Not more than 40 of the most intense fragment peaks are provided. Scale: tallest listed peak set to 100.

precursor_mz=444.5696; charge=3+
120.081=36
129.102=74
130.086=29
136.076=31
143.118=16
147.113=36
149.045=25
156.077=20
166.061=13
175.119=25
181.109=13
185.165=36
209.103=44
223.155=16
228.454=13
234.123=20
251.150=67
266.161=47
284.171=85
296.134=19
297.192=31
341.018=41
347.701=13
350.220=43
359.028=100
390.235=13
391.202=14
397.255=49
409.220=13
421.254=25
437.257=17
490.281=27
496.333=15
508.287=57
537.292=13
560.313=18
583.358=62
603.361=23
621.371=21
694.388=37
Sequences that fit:
* TLHETVNFSGVK, 60%
Identified fragments:
120.081=36 immonium F
129.102=74 y1-18
130.086=29 y1-17
136.076=31 ?
143.118=16 ?
147.113=36 y1
149.045=25 ?
156.077=20 ?
166.061=13 ?
175.119=25 ?
181.109=13 ?
185.165=36 ?
209.103=44 ?
223.155=16 ?
228.454=13 ?
234.123=20 ?
251.150=67 ?
266.161=47 ?
284.171=85 ?
296.134=19 ?
297.192=31 ?
341.018=41 ?
347.701=13 ?
350.220=43 ?
359.028=100 ?
390.235=13 y4
391.202=14 ?
397.255=49 ?
409.220=13 ?
421.254=25 ?
437.257=17 ?
490.281=27 ?
496.333=15 ?
508.287=57 ?
537.292=13 ?
560.313=18 ?
583.358=62 ?
603.361=23 ?
621.371=21 ?
694.388=37 ?

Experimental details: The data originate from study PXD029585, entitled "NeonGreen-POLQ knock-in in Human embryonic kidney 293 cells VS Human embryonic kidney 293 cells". Organism: Homo sapiens. Sample conditions: strain: HEK-293T; material: nuclear extract; extract: mNeonGreen-Trap immunoprecipitation. Digestion: trypsin. Fragmentation was carried out by HCD, with Orbitrap Exploris 480 as the instrument.